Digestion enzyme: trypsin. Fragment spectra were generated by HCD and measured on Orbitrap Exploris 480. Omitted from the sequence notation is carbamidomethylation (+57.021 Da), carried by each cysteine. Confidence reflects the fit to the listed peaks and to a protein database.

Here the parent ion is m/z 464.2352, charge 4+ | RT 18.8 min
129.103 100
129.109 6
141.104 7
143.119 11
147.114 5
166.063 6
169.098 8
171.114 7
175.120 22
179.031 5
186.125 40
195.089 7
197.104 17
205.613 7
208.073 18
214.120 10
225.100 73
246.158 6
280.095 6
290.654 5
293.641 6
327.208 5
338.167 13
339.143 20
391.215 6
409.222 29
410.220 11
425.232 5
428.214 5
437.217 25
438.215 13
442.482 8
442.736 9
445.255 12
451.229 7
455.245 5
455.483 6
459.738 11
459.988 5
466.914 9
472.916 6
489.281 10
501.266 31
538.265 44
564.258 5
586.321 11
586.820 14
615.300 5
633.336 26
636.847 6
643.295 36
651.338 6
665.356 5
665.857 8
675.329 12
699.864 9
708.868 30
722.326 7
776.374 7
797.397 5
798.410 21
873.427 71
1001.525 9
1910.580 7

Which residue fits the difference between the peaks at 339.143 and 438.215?
Difference 99.072, in line with valine (V) (residue mass 99.068).

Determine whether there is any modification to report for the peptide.
The answer is no.

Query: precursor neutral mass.
Mass (neutral) 1852.912 Da, computed as (m/z − 1.00728) × 4.

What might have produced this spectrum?
SHNVSGTGIKPTHEYAR (prob. 0.99)

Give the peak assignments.
int. GI-CO	143.119
int. GI	171.114
y_1+	175.120
int. NV-CO	186.125
a_2+	197.104
int. NV	214.120
b_2+	225.100
y_2+	246.158
int. KPT	327.208
y_5++	338.167
b_3+	339.143
y_10+++	391.215
y_3+	409.222
a_4+	410.220
y_7-H2O++	428.214
y_7++	437.217
b_4+	438.215
y_16++++	442.482
y_16++++ iso1	442.736
precursor-H2O++++	459.738
precursor-NH3++++	459.988
y_13+++	472.916
y_8++	501.266
y_4+	538.265
b_6-H2O+	564.258
y_10++	586.321
y_10++ iso1	586.820
y_11++	636.847
y_12++	665.356
y_12++ iso1	665.857
y_5+	675.329
y_13-H2O++	699.864
y_13++	708.868
b_8-H2O+	722.326
y_6+	776.374
y_7+	873.427
y_8+	1001.525